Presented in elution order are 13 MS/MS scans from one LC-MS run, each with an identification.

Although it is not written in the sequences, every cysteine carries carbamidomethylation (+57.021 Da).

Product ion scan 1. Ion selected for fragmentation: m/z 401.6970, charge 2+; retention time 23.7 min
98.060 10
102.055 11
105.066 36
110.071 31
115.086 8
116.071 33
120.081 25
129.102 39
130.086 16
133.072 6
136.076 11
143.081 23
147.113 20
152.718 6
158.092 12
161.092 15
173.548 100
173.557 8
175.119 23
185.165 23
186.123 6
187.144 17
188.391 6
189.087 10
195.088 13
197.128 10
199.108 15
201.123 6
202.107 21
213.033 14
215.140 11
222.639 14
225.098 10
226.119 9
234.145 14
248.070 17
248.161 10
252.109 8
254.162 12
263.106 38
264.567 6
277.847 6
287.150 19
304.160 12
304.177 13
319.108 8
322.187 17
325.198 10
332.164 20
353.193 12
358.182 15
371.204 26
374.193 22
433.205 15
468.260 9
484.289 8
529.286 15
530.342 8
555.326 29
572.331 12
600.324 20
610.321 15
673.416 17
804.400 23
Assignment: TCGIHSK (85%); or something unlisted (15%)
Mods: only the fixed ones
Elemental formula: C32H55N11O11S
Backbone bonds with an ion: 4 of 6
Peak assignments: {"y1": 147.113, "y2": 234.145, "y3": 371.204, "y4": 484.289, "b3": 319.108, "y1-H2O": 129.102, "y1-NH3": 130.086, "y3-H2O": 353.193, "immonium H": 110.071}

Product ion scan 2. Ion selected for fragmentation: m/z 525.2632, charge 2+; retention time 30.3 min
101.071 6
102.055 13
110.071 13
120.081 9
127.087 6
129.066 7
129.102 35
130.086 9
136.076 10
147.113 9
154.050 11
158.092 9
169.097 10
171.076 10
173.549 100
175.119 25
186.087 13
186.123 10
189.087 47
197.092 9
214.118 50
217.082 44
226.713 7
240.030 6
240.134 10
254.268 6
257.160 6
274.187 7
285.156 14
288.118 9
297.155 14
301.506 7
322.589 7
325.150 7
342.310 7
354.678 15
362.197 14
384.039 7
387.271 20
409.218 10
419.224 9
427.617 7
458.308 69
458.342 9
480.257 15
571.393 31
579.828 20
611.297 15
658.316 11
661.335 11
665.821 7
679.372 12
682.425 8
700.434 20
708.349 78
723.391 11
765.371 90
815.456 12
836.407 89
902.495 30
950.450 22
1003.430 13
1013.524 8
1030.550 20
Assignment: VNAGPMAYAR (99%)
Mods: none
Elemental formula: C45H72N14O13S
Backbone bonds with an ion: 8 of 9
Peak assignments: {"y1": 175.119, "y3": 409.218, "y4": 480.257, "y5": 611.297, "y6": 708.349, "y6^2": 354.678, "y7": 765.371, "y8": 836.407, "y9": 950.450, "b2": 214.118, "b3": 285.156, "y1-NH3": 158.092, "b2-NH3": 197.092, "b4-NH3": 325.150, "a2": 186.123, "a3": 257.160, "immonium Y": 136.076}

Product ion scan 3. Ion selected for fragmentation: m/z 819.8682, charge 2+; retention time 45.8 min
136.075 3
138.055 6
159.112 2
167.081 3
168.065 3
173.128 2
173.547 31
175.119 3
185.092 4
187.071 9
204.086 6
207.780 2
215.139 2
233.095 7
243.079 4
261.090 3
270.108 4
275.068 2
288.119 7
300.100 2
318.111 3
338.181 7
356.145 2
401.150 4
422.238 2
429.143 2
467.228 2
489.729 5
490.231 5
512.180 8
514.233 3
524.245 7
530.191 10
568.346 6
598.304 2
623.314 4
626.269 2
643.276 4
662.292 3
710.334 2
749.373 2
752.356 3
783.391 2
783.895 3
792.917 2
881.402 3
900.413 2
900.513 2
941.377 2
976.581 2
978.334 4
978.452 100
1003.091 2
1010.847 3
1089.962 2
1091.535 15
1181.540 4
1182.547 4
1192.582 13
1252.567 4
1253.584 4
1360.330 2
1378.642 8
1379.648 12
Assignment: EMGETLPEEVGEYR (99%)
Mods: none
Elemental formula: C69H107N17O27S
Backbone bonds with an ion: 12 of 13
Peak assignments: {"y1": 175.119, "y2": 338.181, "y3": 467.228, "y4": 524.245, "y5": 623.314, "y6": 752.356, "y7": 881.402, "y8": 978.452, "y8^2": 489.729, "y9": 1091.535, "y10": 1192.582, "y12": 1378.642, "b2": 261.090, "b3": 318.111, "b2-H2O": 243.079, "b3-H2O": 300.100, "b4-H2O": 429.143, "b5-H2O": 530.191, "b6-H2O": 643.276, "a2": 233.095, "internal-GE": 187.071, "internal-TL": 215.139, "internal-GET-H2O": 270.108, "internal-GET": 288.119, "internal-PEE": 356.145, "immonium Y": 136.075, "y8^2 13C": 490.231, "y12 13C": 1379.648}

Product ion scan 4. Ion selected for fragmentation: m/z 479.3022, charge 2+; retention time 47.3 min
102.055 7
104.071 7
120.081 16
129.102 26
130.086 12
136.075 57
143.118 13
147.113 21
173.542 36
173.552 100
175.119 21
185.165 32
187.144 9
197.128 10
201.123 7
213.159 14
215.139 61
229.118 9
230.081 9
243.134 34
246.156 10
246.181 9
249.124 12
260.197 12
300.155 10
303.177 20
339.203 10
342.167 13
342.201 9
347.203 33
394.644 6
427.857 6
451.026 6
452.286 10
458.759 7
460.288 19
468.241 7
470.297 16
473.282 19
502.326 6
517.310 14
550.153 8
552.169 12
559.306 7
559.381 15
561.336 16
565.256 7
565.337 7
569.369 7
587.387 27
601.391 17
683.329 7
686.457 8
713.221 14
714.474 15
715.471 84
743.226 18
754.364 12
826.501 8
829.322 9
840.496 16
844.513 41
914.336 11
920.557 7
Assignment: IEGVSLLVK (99%)
Mods: none
Elemental formula: C44H80N10O13
Backbone bonds with an ion: 6 of 8
Peak assignments: {"y1": 147.113, "y2": 246.181, "y5": 559.381, "y7": 715.471, "y8": 844.513, "b2": 243.134, "b3": 300.155, "y1-H2O": 129.102, "y1-NH3": 130.086, "y8-H2O": 826.501, "b5-H2O": 468.241, "a2": 215.139, "precursor-H2O^2": 470.297, "immonium E": 102.055}

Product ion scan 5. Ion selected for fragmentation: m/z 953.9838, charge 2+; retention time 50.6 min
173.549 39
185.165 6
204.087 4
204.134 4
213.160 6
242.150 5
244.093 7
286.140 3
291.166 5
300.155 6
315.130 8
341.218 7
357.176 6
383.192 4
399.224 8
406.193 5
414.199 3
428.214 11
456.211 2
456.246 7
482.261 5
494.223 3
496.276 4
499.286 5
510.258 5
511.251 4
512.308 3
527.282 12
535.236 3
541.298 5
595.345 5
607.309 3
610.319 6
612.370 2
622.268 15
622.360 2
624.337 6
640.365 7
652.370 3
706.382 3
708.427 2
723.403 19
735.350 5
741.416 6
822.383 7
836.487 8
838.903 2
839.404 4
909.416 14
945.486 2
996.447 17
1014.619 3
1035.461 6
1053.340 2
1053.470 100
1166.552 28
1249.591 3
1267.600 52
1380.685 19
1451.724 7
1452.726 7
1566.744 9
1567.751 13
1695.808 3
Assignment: VLQDALTIGSSSLSEDSGK (99%)
Mods: none
Elemental formula: C79H135N21O33
Backbone bonds with an ion: 16 of 18
Peak assignments: {"y2": 204.134, "y3": 291.166, "y4": 406.193, "y5": 535.236, "y6": 622.268, "y7": 735.350, "y8": 822.383, "y9": 909.416, "y10": 996.447, "y11": 1053.470, "y12": 1166.552, "y13": 1267.600, "y14": 1380.685, "y15": 1451.724, "y16": 1566.744, "b2": 213.160, "b3": 341.218, "b4": 456.246, "b5": 527.282, "b6": 640.365, "b7": 741.416, "y11-H2O": 1035.461, "y13-H2O": 1249.591, "y17-H2O^2": 838.903, "b5-NH3": 510.258, "b6-H2O": 622.360, "b7-H2O": 723.403, "b8-H2O": 836.487, "a2": 185.165, "a5": 499.286, "a6": 612.370, "internal-LQ": 242.150, "internal-QD": 244.093, "internal-DAL": 300.155, "internal-QDA": 315.130, "internal-LQD": 357.176, "internal-LQDA": 428.214, "y17-H2O^2 13C": 839.404, "y15 13C": 1452.726, "y16 13C": 1567.751}

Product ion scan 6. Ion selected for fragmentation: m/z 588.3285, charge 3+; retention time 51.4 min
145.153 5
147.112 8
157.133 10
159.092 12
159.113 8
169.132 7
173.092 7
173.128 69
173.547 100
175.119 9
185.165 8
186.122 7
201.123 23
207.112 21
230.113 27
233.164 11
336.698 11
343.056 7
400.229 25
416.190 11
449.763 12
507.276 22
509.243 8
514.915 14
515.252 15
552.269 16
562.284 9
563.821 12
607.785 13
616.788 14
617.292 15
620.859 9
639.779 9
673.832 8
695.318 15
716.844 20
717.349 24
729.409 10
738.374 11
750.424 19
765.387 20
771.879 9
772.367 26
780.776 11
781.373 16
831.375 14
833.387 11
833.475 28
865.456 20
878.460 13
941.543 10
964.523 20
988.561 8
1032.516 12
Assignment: RRGSGSVVVDLLYWR (90%)
Mods: none
Elemental formula: C79H127N25O21
Backbone bonds with an ion: 5 of 14
Peak assignments: {"y1": 175.119, "y5": 750.424, "y6": 865.456, "y7": 964.523, "b8^2": 400.229, "b9^2": 449.763, "b10^2": 507.276, "b11^2": 563.821, "immonium W": 159.092}

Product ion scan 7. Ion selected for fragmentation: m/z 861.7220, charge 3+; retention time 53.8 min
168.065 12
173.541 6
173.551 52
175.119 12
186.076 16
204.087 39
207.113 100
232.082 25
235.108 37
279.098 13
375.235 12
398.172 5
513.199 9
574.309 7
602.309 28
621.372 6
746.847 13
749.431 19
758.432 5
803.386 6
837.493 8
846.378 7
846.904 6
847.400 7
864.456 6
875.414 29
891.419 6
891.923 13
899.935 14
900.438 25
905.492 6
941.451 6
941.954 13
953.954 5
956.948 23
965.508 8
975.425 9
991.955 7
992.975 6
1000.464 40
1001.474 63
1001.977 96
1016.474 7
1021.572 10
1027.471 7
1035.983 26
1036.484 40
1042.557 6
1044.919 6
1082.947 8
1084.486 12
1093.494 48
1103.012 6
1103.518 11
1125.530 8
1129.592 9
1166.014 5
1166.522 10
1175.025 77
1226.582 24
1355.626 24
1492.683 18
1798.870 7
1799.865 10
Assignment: SFYDASYGSLHETCTDQFVSLR (99%)
Mods: only the fixed ones
Elemental formula: C113H163N29O39S
Backbone bonds with an ion: 18 of 21
Peak assignments: {"y1": 175.119, "y3": 375.235, "y5": 621.372, "y6": 749.431, "y7": 864.456, "y8": 965.508, "y9": 1125.530, "y10": 1226.582, "y11": 1355.626, "y12": 1492.683, "y12^2": 746.847, "y13^2": 803.386, "y14^2": 846.904, "y15^2": 875.414, "y16^2": 956.948, "y17^2": 1000.464, "y18^2": 1035.983, "y19^2": 1093.494, "y20^2": 1175.025, "b2": 235.108, "b3": 398.172, "b4": 513.199, "y17-NH3^2": 991.955, "y18-NH3^2": 1027.471, "y19-H2O^2": 1084.486, "y20-H2O^2": 1166.014, "y20-NH3^2": 1166.522, "a2": 207.113, "internal-YD": 279.098, "y14^2 13C": 847.400, "y18^2 13C": 1036.484}

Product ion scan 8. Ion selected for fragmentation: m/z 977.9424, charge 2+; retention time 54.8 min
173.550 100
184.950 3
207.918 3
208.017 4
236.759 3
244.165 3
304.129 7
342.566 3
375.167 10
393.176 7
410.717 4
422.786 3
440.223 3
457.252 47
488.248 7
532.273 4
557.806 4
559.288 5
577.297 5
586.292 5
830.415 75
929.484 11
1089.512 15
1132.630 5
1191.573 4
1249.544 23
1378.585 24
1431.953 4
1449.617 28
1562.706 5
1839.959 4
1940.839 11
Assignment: SFSALAECCVPFEPGQR (99%)
Mods: only the fixed ones
Elemental formula: C84H127N23O27S2
Backbone bonds with an ion: 9 of 16
Peak assignments: {"y4": 457.252, "y5": 586.292, "y7": 830.415, "y8": 929.484, "y9": 1089.512, "y10": 1249.544, "y11": 1378.585, "y12": 1449.617, "y13": 1562.706, "b4": 393.176, "b6": 577.297, "y4-NH3": 440.223, "b3-H2O": 304.129, "b4-H2O": 375.167, "b5-H2O": 488.248, "b6-H2O": 559.288}

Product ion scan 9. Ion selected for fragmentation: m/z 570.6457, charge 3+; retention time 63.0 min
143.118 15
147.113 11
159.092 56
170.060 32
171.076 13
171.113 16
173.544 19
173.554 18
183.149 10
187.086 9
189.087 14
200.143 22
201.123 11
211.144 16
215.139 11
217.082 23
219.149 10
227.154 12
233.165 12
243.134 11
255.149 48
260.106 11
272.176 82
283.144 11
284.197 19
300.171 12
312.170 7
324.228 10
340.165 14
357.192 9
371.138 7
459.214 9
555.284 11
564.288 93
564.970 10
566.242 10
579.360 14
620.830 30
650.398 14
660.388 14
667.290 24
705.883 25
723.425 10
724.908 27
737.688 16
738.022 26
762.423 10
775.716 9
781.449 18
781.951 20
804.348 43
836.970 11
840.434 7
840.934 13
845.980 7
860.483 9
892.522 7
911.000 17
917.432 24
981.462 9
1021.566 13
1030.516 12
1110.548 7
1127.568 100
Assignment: WLGILPLLHTCMQK (99%)
Mods: only the fixed ones
Elemental formula: C79H128N20O18S2
Backbone bonds with an ion: 11 of 13
Peak assignments: {"y1": 147.113, "y4": 566.242, "y5": 667.290, "y6": 804.348, "y7": 917.432, "y8": 1030.516, "y9": 1127.568, "y9^2": 564.288, "y10^2": 620.830, "y12^2": 705.883, "y13^2": 762.423, "b2": 300.171, "b3": 357.192, "y9-NH3": 1110.548, "y9-H2O^2": 555.284, "a2": 272.176, "precursor-NH3^3": 564.970, "internal-LG-CO": 143.118, "internal-LG": 171.113, "internal-LP-CO": 183.149, "internal-LP": 211.144, "internal-MQ": 260.106, "internal-LGI": 284.197, "internal-ILP": 324.228, "immonium W": 159.092}

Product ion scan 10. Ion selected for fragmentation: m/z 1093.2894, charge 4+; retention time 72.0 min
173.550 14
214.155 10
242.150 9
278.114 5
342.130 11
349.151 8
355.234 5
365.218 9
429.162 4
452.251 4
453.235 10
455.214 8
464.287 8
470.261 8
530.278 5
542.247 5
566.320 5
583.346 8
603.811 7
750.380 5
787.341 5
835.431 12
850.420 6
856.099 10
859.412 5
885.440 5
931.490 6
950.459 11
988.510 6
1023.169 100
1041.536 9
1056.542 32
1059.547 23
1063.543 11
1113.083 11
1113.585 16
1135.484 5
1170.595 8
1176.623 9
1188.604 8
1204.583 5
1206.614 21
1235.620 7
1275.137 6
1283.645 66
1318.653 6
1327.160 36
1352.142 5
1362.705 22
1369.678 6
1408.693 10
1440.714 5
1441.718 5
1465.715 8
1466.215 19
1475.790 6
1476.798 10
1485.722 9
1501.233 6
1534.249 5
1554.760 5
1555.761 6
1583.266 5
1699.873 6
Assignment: QILDLGSGFGAFYANYSPEDLPSLDSHIWLLDQQDVAFK (99%)
Mods: none
Elemental formula: C202H293N47O62
Backbone bonds with an ion: 25 of 38
Peak assignments: {"y3": 365.218, "y4": 464.287, "y7": 835.431, "y8": 950.459, "y9": 1063.543, "y10": 1176.623, "y11": 1362.705, "y12": 1475.790, "y14": 1699.873, "y18^2": 1056.542, "y19^2": 1113.083, "y20^2": 1170.595, "y22^2": 1283.645, "y22^3": 856.099, "y23^2": 1327.160, "y24^2": 1408.693, "y25^2": 1465.715, "y26^2": 1501.233, "b2": 242.150, "b3": 355.234, "b4": 470.261, "b5": 583.346, "b9": 931.490, "b10": 988.510, "b11": 1059.547, "b12": 1206.614, "b13": 1369.678, "b14": 1440.714, "b15": 1554.760, "y22-NH3^2": 1275.137, "y23-NH3^2": 1318.653, "b4-H2O": 452.251, "b4-NH3": 453.235, "b5-NH3": 566.320, "b11-H2O": 1041.536, "b12-H2O": 1188.604, "a2": 214.155, "internal-NY": 278.114, "internal-PED": 342.130, "internal-YAN": 349.151, "internal-SPED": 429.162, "internal-PEDL": 455.214, "y19^2 13C": 1113.585, "b14 13C": 1441.718, "y25^2 13C": 1466.215, "y12 13C": 1476.798, "b15 13C": 1555.761}

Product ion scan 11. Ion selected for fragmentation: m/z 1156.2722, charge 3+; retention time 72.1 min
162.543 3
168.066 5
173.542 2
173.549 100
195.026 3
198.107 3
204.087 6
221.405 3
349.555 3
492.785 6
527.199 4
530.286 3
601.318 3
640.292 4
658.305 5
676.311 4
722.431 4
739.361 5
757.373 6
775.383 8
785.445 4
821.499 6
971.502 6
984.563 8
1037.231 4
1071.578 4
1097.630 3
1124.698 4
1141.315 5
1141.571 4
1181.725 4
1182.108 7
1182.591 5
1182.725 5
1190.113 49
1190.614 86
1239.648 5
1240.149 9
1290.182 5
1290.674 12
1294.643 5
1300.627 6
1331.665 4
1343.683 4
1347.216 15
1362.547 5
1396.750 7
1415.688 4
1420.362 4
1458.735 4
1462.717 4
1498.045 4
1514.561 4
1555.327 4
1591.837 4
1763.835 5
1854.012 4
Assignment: SASTESLVLTVPCGPDATNSQAVGLLLALAAHFR (90%)
Mods: only the fixed ones
Elemental formula: C151H248N42O49S
Backbone bonds with an ion: 11 of 33
Peak assignments: {"y4": 530.286, "y5": 601.318, "y7": 785.445, "y10": 1124.698, "y11": 1181.725, "y22^2": 1141.571, "y23^2": 1190.113, "y24^2": 1239.648, "y25^2": 1290.182, "b7": 676.311, "b8": 775.383, "b7-H2O": 658.305, "b8-H2O": 757.373, "b10-H2O": 971.502, "y11 13C": 1182.725, "y23^2 13C": 1190.614, "y24^2 13C": 1240.149, "y25^2 13C": 1290.674}

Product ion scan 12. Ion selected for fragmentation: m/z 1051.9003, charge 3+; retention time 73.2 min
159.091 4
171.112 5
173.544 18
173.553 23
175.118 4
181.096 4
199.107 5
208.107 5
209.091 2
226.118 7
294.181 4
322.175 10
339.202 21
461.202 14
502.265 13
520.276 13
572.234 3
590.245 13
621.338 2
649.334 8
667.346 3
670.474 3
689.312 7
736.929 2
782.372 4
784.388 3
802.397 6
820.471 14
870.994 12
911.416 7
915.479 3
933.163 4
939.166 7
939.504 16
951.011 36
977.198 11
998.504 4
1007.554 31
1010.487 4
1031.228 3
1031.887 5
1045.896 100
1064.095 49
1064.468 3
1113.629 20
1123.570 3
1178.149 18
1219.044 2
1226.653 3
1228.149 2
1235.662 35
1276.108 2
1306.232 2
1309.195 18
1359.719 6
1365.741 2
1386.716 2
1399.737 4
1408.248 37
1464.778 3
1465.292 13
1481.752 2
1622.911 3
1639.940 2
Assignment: QPLPTFDEVLLCTPATTIEEVELLLRR (99%)
Mods: only the fixed ones
Elemental formula: C141H233N35O44S
Backbone bonds with an ion: 14 of 26
Peak assignments: {"y1": 175.118, "y5": 670.474, "y14": 1639.940, "y14^2": 820.471, "y15^2": 870.994, "y16^2": 951.011, "y17^2": 1007.554, "y18^2": 1064.095, "y19^2": 1113.629, "y20^2": 1178.149, "y21^2": 1235.662, "y22^2": 1309.195, "y23^2": 1359.719, "y24^2": 1408.248, "y24^3": 939.166, "y25^2": 1464.778, "b2": 226.118, "b3": 339.202, "y14-NH3": 1622.911, "y21-H2O^2": 1226.653, "y24-NH3^2": 1399.737, "b2-H2O": 208.107, "b2-NH3": 209.091, "b3-NH3": 322.175, "b5-NH3": 520.276, "b6-NH3": 667.346, "b7-NH3": 782.372, "b8-NH3": 911.416, "b9-NH3": 1010.487, "b10-NH3": 1123.570, "precursor-H2O^3": 1045.896, "internal-PT-CO": 171.112, "internal-PT-H2O": 181.096, "internal-PT": 199.107, "internal-PTFD": 461.202, "internal-PTFDE": 590.245, "internal-PTFDEV": 689.312, "y24^3 13C": 939.504}

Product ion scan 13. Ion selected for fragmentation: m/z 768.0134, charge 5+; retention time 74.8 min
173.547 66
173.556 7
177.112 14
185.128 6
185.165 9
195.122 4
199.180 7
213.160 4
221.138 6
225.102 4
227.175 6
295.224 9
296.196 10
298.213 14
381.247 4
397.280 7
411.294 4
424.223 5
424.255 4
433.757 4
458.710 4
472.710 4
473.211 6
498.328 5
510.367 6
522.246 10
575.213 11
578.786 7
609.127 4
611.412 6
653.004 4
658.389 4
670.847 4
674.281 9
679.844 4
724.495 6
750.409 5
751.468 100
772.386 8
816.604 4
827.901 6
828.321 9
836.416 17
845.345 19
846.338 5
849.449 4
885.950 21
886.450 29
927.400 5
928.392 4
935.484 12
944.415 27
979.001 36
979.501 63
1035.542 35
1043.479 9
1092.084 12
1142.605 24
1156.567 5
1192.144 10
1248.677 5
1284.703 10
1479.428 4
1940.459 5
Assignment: MDQEAVGNVVLLALVTLISVVQNAFFAHKVEHESK (99%)
Mods: none
Elemental formula: C173H279N45O51S
Backbone bonds with an ion: 17 of 34
Peak assignments: {"y11^2": 679.844, "y13^2": 772.386, "y14^2": 836.416, "y15^2": 885.950, "y16^2": 935.484, "y17^2": 979.001, "y17^3": 653.004, "y18^2": 1035.542, "y19^2": 1092.084, "y20^2": 1142.605, "y21^2": 1192.144, "y22^2": 1248.677, "b5": 575.213, "b6": 674.281, "b8": 845.345, "b9": 944.415, "b10": 1043.479, "b11": 1156.567, "y11-H2O^2": 670.847, "y14-NH3^2": 827.901, "b8-NH3": 828.321, "internal-LLA": 298.213, "internal-VLLA": 397.280, "internal-LLAL": 411.294, "y15^2 13C": 886.450, "y17^2 13C": 979.501}

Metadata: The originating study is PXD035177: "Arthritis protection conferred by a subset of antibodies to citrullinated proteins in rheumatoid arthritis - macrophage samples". Taxon: Mus musculus. Experimental condition: material: macrophage protein extract; treatment: LPS stimulation overnight; dose: 500 ng/ml LPS; extract: immunoprecipitation with biotinylated monoclonal antibody. Cleavage enzyme: trypsin. Run on Orbitrap Fusion Lumos, fragmented with HCD.